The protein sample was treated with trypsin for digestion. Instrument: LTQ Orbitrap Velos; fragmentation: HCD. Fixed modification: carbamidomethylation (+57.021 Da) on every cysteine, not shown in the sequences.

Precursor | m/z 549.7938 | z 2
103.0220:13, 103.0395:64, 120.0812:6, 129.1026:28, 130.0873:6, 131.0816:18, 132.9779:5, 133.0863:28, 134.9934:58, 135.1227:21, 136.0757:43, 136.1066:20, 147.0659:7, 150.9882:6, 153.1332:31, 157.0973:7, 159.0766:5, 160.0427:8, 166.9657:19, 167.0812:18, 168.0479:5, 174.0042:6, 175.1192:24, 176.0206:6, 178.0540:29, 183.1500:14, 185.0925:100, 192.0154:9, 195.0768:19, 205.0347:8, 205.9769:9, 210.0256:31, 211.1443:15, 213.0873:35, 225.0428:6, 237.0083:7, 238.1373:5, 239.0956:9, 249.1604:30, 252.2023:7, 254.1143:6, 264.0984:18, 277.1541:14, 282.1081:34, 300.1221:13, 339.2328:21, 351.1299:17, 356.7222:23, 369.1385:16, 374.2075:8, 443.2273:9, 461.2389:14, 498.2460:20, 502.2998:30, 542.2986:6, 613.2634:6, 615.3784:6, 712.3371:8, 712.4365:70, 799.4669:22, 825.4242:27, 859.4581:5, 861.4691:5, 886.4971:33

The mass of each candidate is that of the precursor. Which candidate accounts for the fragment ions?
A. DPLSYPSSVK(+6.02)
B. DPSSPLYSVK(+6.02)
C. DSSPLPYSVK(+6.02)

Option B, DPSSPLYSVK(+6.02). Totals of matched b and y ions: 5 for A, 11 for B and 6 for C.

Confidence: very high, 99%
Peak assignments: y1-H2O at 135.1227, imm Y at 136.0757, y1-NH3 at 136.1066, y1 at 153.1332, internal PL-CO at 183.1500, a2 at 185.0925, b2-H2O at 195.0768, internal PL at 211.1443, b2 at 213.0873, internal LY-CO at 249.1604, y2 at 252.2023, internal LY at 277.1541, b3-H2O at 282.1081, b3 at 300.1221, y3 at 339.2328, y6++ at 356.7222, b4-H2O at 369.1385, internal PLY at 374.2075, internal SPLY at 461.2389, y4 at 502.2998, y5 at 615.3784, y6 at 712.4365, y7 at 799.4669, y8 at 886.4971